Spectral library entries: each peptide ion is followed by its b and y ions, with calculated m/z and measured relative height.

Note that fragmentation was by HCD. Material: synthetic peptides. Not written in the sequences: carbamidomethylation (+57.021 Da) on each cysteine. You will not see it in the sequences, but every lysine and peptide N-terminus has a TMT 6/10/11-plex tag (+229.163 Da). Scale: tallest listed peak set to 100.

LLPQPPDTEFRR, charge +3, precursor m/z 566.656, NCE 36
[175.119,21] = y1
[239.648,11] = y3++
[304.169,1] = y4++
[343.254,30] = b1
[354.693,38] = y5++
[412.206,2] = y6++
[456.338,100] = b2
[460.733,9] = y7++
[478.288,3] = y3
[509.259,33] = y8++
[553.391,4] = b3
[573.289,1] = y9++
[607.331,1] = y4
[621.815,10] = y10++
[678.357,4] = y11++
[681.450,40] = b4
[708.379,8] = y5
[762.425,3] = b11++
[823.406,3] = y6
[920.458,12] = y7
[990.582,4] = b7
[1017.511,9] = y8
[1242.623,1] = y10

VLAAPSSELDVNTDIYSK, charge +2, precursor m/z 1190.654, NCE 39
[329.239,66] = b1
[376.276,21] = y1
[442.323,65] = b2
[463.308,28] = y2
[513.360,100] = b3
[584.397,66] = b4
[626.371,30] = y3
[739.455,28] = y4
[768.482,4] = b6
[854.482,8] = y5
[855.514,4] = b7
[955.530,6] = y6
[984.556,6] = b8
[1069.573,10] = y7
[1097.640,3] = b9
[1168.641,10] = y8
[1212.667,10] = b10
[1283.668,5] = y9
[1311.736,2] = b11
[1396.752,3] = y10
[1425.779,1] = b12
[1641.853,2] = b14
[1796.911,3] = y14

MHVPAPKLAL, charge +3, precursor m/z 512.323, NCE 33
[132.102,2] = y1
[203.139,3] = y2
[249.638,17] = b2++
[299.173,25] = b3++
[316.223,1] = y3
[347.699,13] = b4++
[361.211,12] = b1
[383.218,30] = b5++
[385.771,22] = y5++
[421.289,2] = y6++
[469.815,29] = y7++
[498.270,100] = b2
[519.350,2] = y8++
[597.338,79] = b3
[610.373,4] = b7++
[666.915,1] = b8++
[673.481,3] = y4
[765.428,6] = b5
[770.534,41] = y5
[841.571,5] = y6
[938.624,13] = y7

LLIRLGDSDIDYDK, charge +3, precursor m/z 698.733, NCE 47
[343.254,83] = b1
[363.265,10] = b4++
[376.276,100] = y1
[448.318,2] = b6++
[456.338,89] = b2
[491.303,21] = y2
[499.256,2] = y6++
[505.832,29] = b7++
[549.348,3] = b8++
[569.422,31] = b3
[606.861,30] = b9++
[654.366,20] = y3
[720.917,7] = b11++
[725.523,2] = b4
[769.393,11] = y4
[882.477,4] = y5
[1010.656,8] = b7
[1084.536,2] = y7
[1212.715,7] = b9

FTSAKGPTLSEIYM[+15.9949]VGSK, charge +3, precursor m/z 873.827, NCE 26
[376.276,19] = y1
[377.239,12] = b1
[463.308,19] = y2
[465.252,6] = y6++
[478.286,4] = b2
[497.310,14] = b5++
[520.329,79] = y3
[525.821,7] = b6++
[565.318,4] = b3
[619.398,32] = y4
[624.871,14] = b8++
[681.413,28] = b9++
[724.929,16] = b10++
[789.451,61] = b11++
[845.993,100] = b12++
[927.524,44] = b13++
[929.496,31] = y6
[1001.042,31] = b14++
[1042.580,10] = y7
[1050.576,28] = b15++
[1079.087,6] = b16++
[1122.121,9] = y17++
[1122.603,14] = b17++

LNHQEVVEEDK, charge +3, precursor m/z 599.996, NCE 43
[297.682,39] = b3++
[343.254,20] = b1
[361.711,100] = b4++
[376.276,64] = y1
[426.232,94] = b5++
[457.297,90] = b2
[475.766,10] = b6++
[491.303,26] = y2
[594.356,79] = b3
[620.345,27] = y3
[722.415,6] = b4
[749.388,32] = y4
[848.456,21] = y5
[851.457,8] = b5
[947.525,6] = y6
[950.526,2] = b6
[1076.567,3] = y7

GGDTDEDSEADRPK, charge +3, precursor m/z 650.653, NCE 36
[315.218,78] = y3++
[376.276,14] = y1
[408.250,26] = y5++
[459.240,29] = b3
[473.328,59] = y2
[516.288,100] = y7++
[573.801,13] = y8++
[638.323,35] = y9++
[675.315,47] = b5
[739.316,20] = b12++
[746.360,23] = y11++
[804.357,19] = b6
[919.384,64] = b7
[1135.459,14] = b9
[1321.523,22] = b11

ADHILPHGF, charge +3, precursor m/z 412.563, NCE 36
[166.086,18] = y1
[223.108,5] = y2
[277.150,25] = b3++
[301.207,8] = b1
[333.692,14] = b4++
[360.167,19] = y3
[390.234,4] = b5++
[416.234,100] = b2
[457.219,6] = y4
[553.293,95] = b3
[570.303,3] = y5
[666.377,11] = b4
[779.461,6] = b5

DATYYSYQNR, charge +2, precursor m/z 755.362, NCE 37
[175.119,72] = y1
[289.162,15] = y2
[345.197,97] = b1
[416.234,41] = b2
[417.220,12] = y3
[517.282,68] = b3
[580.284,15] = y4
[667.316,25] = y5
[680.345,100] = b4
[830.379,31] = y6
[843.409,66] = b5
[930.441,73] = b6
[993.442,28] = y7
[1093.504,18] = b7
[1094.490,39] = y8
[1165.527,98] = y9
[1221.562,11] = b8
[1335.605,20] = b9

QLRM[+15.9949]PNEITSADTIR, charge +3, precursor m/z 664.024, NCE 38
[175.119,72] = y1
[288.203,8] = y2
[314.211,38] = b3++
[358.229,24] = b1
[387.728,3] = b4++
[389.251,100] = y3
[471.313,16] = b2
[493.276,1] = b6++
[504.278,7] = y4
[557.797,10] = b7++
[575.315,9] = y5
[608.812,2] = y11++
[614.339,6] = b8++
[662.347,22] = y6
[664.863,3] = b9++
[708.379,3] = b10++
[743.898,2] = b11++
[763.394,38] = y7
[801.411,8] = b12++
[851.935,2] = b13++
[876.479,21] = y8
[1005.521,5] = y9
[1119.564,2] = y10
[1216.617,9] = y11

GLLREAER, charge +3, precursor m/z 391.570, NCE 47
[175.119,87] = y1
[287.192,100] = b1
[304.162,9] = y2
[330.675,2] = y5++
[335.234,14] = b4++
[375.199,25] = y3
[387.217,4] = y6++
[399.755,4] = b5++
[400.276,60] = b2
[443.759,1] = y7++
[504.241,18] = y4
[513.360,9] = b3

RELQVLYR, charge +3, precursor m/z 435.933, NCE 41
[175.119,100] = y1
[193.639,30] = b1++
[226.137,2] = y3++
[258.161,22] = b2++
[314.703,13] = b3++
[338.182,46] = y2
[378.732,90] = b4++
[386.271,4] = b1
[428.266,29] = b5++
[451.266,66] = y3
[484.808,8] = b6++
[515.314,5] = b2
[550.335,48] = y4
[628.398,20] = b3
[678.393,19] = y5
[756.457,28] = b4
[791.477,15] = y6
[855.525,10] = b5
[920.520,14] = y7
[968.609,1] = b6